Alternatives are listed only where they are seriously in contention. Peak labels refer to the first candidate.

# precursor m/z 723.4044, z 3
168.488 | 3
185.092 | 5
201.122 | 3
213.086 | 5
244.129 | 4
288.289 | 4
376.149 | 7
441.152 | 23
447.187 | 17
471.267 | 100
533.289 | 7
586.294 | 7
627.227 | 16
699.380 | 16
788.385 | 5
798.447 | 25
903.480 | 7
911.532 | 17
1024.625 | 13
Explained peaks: y4 at 471.267, y5 at 586.294, y6 at 699.380, y7 at 798.447, y8 at 911.532, y9 at 1024.625, b2 at 213.086, b3 at 376.149, b4 at 447.187, b7 at 788.385, a2 at 185.092, internal DK at 244.129
Likeliest peptide: DPYALDLIDKLLVLDPAQR
Confidence: 0.99
Intensity explained: 78% | Cleavages seen: 10 of 18 | Organism: Homo sapiens | Neutral mass: 2167.191 Da | Order not fixed by the main ion series: D1-P2, L5-L7, I8-K10, P16-R19

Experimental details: The sample is from Homo sapiens. Conditions of this sample: strain: HEK293T; material: cells; treatment: paclitaxel (mitotic arrest); time: mitosis; medium: DMEM with 10% fetal bovine serum; extract: anti-FLAG immunoprecipitation, in-gel digest. Digestion: trypsin. Instrument = Q Exactive HF; fragmentation = HCD.